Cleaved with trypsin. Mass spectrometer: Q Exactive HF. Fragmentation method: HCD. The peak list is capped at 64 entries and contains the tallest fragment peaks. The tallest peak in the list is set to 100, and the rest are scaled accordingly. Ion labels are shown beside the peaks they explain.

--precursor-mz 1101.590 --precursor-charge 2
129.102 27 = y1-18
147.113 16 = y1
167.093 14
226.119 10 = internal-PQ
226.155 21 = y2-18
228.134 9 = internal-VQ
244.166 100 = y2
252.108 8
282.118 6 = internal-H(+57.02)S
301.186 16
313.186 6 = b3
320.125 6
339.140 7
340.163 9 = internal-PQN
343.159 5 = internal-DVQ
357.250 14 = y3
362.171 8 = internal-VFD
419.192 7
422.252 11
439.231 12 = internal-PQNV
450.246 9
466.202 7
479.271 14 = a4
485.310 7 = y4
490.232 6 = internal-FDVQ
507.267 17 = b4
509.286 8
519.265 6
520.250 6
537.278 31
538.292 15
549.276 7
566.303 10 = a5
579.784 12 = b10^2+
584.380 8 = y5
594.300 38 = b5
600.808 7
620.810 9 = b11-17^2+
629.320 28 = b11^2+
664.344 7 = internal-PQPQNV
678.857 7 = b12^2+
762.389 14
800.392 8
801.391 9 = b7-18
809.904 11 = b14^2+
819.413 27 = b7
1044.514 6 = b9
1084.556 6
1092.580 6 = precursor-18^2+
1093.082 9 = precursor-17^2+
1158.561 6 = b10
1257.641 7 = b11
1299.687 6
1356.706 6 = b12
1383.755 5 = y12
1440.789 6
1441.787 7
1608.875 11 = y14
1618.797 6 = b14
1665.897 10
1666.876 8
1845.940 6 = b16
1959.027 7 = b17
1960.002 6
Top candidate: VVNH(+57.02)SPQPQNVVFDVQIPK
Estimated probability: 0.50
Other candidates: nothing close
Observed mass: 2201.165 Da